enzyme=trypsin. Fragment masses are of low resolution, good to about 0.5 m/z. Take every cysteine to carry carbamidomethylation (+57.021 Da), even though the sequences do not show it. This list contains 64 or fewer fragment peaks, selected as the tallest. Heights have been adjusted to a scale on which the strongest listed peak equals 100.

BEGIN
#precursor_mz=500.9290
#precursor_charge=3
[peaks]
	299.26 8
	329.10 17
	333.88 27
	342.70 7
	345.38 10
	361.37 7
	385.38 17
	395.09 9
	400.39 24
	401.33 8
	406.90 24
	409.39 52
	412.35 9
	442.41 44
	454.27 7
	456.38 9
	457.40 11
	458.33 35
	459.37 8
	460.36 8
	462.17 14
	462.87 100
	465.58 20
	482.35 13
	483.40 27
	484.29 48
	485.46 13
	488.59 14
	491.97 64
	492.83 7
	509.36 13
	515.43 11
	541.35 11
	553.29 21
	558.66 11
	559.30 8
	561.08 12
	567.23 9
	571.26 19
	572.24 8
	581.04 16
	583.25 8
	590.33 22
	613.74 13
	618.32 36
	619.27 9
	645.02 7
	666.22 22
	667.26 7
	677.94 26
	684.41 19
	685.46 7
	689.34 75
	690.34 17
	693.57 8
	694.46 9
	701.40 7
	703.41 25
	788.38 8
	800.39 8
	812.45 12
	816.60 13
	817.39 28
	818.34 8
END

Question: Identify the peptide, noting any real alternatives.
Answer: LGDVVSIQACPDVK
Certainty: high, 99%

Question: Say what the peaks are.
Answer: 342.70: b7 2+, 345.38: y6 2+, 361.37: y3, 406.90: b8 2+, 409.39: y7 2+, 442.41: b9 2+, 458.33: y4, 459.37: y4 13C, 484.29: b5, 485.46: b5 13C, 509.36: y9 2+, 553.29: b6-H2O, 571.26: b6 or b11 2+, 618.32: y5, 619.27: y5 13C, 677.94: b13 2+, 684.41: b7, 689.34: y6, 690.34: y6 13C, 694.46: y13 2+, 800.39: y7-NH3, 812.45: b8, 817.39: y7, 818.34: y7 13C

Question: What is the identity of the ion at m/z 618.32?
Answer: The peak at m/z 618.32 comes from y5, that is, the last 5 residues (CPDVK), charge 1+.

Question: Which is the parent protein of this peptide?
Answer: vesicle-fusing ATPase (CGI_10015152, K1PVA1), residues 93 to 106; number of other genes with the same peptide: 2.